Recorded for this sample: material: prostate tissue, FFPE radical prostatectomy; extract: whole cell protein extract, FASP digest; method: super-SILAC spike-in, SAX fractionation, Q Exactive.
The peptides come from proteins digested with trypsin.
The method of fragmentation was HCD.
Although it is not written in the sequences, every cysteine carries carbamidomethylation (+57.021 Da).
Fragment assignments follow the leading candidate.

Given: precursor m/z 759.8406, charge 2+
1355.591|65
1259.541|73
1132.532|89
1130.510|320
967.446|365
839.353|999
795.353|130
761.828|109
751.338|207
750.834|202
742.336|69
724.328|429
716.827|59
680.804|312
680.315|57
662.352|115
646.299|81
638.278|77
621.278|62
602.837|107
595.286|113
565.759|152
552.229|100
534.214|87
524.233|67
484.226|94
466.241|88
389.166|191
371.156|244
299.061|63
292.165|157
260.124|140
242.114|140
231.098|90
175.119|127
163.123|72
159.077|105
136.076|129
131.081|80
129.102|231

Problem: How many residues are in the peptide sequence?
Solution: Number of residues: 12.

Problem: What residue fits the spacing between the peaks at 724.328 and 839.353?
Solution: The match is asparagine (N) with deamidation: gap 115.025, residue mass 115.027.

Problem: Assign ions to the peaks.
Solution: 131.081 a2 | 136.076 Y immonium | 159.077 b2 | 175.119 y1 | 231.098 int TE | 242.114 b3-H2O | 260.124 b3 | 292.165 int YK | 371.156 b4-H2O | 389.166 b4 | 466.241 y3 | 484.226 y7++ | 524.233 a5 | 534.214 b5-H2O | 552.229 b5 | 565.759 y8++ | 595.286 y4 | 621.278 y9-H2O++ | 680.804 y10++ | 724.328 y5 | 750.834 parent-H2O++ | 751.338 parent-H2O++ isotope | 795.353 b7 | 839.353 y6 | 967.446 y7 | 1130.510 y8 | 1259.541 y9

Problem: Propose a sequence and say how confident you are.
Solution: SATEYKN(+0.98)EEYQR
Conf.: 99%
Competing matches: nothing close

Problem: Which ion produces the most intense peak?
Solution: m/z 839.353: y6, the last 6 residues (NEEYQR), charge 1+.

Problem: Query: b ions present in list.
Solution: b2, b3, b4, b5 and b7.

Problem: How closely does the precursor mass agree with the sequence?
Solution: The m/z should be 759.8390 in theory, so the error is +2.1 ppm.

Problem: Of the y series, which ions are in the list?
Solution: y1, y3, y4, y5, y6, y7, y8, y9 and y10.